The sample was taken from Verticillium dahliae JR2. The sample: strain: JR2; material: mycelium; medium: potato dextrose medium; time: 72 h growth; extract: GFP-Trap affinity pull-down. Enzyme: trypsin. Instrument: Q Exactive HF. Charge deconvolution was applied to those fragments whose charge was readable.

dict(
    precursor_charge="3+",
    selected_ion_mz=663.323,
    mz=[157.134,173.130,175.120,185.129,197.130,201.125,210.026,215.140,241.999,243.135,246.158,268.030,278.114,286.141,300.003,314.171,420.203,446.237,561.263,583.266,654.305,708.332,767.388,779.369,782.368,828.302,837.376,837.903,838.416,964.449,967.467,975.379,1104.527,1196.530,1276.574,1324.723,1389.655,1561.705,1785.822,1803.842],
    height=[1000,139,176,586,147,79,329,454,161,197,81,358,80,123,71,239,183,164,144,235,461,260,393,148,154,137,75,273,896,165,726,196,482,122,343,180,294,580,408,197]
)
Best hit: ALELGDLGDHEALAYNMR
Confidence: high, 99%
Alternatives: none
Modified residues: none | Molecular formula: C85H134N24O29S | Calculated mass: 1986.9469 Da | Explained intensity: 65% | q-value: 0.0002 | Precursor neutral mass: 1986.947 Da | Order taken from the database: A1-L2, G5-D6, G8-D9, E11-A12, N16-M17
Matched peaks:
- 175.12: y1
- 420.20: y3
- 583.27: y4
- 654.31: y5
- 767.39: y6
- 967.47: y8
- 1104.53: y9
- 1276.57: y11
- 1389.66: y12
- 1561.71: y14
- 837.90: y15(2+)
- 1803.84: y16
- 185.13: b2
- 314.17: b3
- 1785.82: y16-18
- 157.13: a2
- 215.14: LE-28 internal
- 243.14: LE internal
- 278.11: YN internal
- 286.14: LGD internal